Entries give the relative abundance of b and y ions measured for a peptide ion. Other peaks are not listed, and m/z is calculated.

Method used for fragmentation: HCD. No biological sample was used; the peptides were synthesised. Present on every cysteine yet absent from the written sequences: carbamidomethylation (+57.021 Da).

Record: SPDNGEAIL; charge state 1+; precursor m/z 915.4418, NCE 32
185.092 16 b2+
245.186 3 y2+
300.119 28 b3+
414.162 44 b4+
471.183 36 b5+
600.226 79 b6+
671.263 100 b7+
784.347 41 b8+
828.410 9 y8+

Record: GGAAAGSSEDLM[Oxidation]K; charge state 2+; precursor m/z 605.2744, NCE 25
115.050 1 b2+
147.113 5 y1+
186.087 29 b3+
257.124 49 b4+
294.148 6 y2+
328.162 52 b5+
385.183 11 b6+
407.232 4 y3+
413.187 1 y7++
441.697 1 y8++
472.215 5 b7+
477.216 6 y9++
512.734 14 y10++
522.259 6 y4+
548.253 6 y11++
559.247 1 b8+
576.764 1 y12++
651.302 6 y5+
688.290 1 b9+
738.334 17 y6+
803.317 1 b10+
825.366 21 y7+
882.387 100 y8+
916.401 1 b11+
953.424 53 y9+
1024.462 7 y10+
1063.436 2 b12+

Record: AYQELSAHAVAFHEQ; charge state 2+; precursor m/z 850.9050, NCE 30
147.076 20 y1+
235.108 34 b2+
276.119 16 y2+
363.166 60 b3+
413.178 100 y3+
469.728 7 y8++
492.209 74 b4+
548.762 5 y10++
560.246 42 y4+
571.285 3 b11++
605.293 35 b5+
605.304 35 y11++
631.283 72 y5+
669.826 16 y12++
692.325 10 b6+
713.349 33 b13++
730.352 39 y6+
733.855 36 y13++
763.362 6 b7+
777.870 47 b14++
801.389 41 y7+
815.386 15 y14++
900.421 29 b8+
938.448 57 y8+
971.458 32 b9+
1009.485 37 y9+
1070.526 47 b10+
1096.517 80 y10+
1141.564 35 b11+
1209.601 29 y11+
1288.632 46 b12+
1338.644 22 y12+
1425.691 9 b13+
1466.702 7 y13+